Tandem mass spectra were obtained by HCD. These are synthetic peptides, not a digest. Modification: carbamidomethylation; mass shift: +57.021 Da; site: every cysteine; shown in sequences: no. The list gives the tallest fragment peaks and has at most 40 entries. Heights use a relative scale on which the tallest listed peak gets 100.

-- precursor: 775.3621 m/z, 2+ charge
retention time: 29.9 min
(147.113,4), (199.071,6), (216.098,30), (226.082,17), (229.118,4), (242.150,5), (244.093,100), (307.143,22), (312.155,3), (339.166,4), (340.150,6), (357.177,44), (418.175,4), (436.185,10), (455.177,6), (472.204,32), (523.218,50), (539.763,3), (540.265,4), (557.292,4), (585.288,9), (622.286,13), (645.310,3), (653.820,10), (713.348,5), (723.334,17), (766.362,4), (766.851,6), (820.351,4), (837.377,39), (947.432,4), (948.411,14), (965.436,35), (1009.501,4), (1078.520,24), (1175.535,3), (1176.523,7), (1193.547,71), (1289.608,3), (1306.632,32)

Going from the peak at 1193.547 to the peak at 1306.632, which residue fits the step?
Gap: 113.085 | Match: leucine or isoleucine (L/I) | Residue mass: 113.084

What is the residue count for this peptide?
13 residues in total.

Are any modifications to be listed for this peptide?
No, there is none to report.

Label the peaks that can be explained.
147.113  y1+ +K
307.143  y2+ +C
436.185  y3+ +E
523.218  y4+ +S
622.286  y5+ +V
723.334  y6+ +T
837.377  y7+ +N
965.436  y8+ +Q
1078.520  y9+ +L
539.763  y9++
1193.547  y10+ +D
1306.632  y11+ +I
653.820  y11++
244.093  b2+ +NE
357.177  b3+ +I
472.204  b4+ +D
585.288  b5+ +L
713.348  b6+ +Q
418.175  y3-H2O+
820.351  y7-NH3+
947.432  y8-H2O+
948.411  y8-NH3+
1175.535  y10-H2O+
1176.523  y10-NH3+
1289.608  y11-NH3+
645.310  y11-NH3++
226.082  b2-H2O+
339.166  b3-H2O+
340.150  b3-NH3+
455.177  b4-NH3+
1009.501  b9-H2O+
216.098  a2+
557.292  a5+
766.362  prec-H2O++
766.851  prec-NH3++
229.118  internal-ID
242.150  internal-LQ
540.265  y9++ isotope

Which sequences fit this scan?
NEIDLQNTVSECK (almost certain, 99%)

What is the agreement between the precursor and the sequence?
Calculated m/z: 775.3618; error: +0.4 ppm.

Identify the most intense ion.
The m/z 244.093 peak is b2+, meaning the first 2 residues (NE), charge 1+.

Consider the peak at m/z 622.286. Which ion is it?
The signal at m/z 622.286 corresponds to y5+, namely the last 5 residues (VSECK), charge 1+.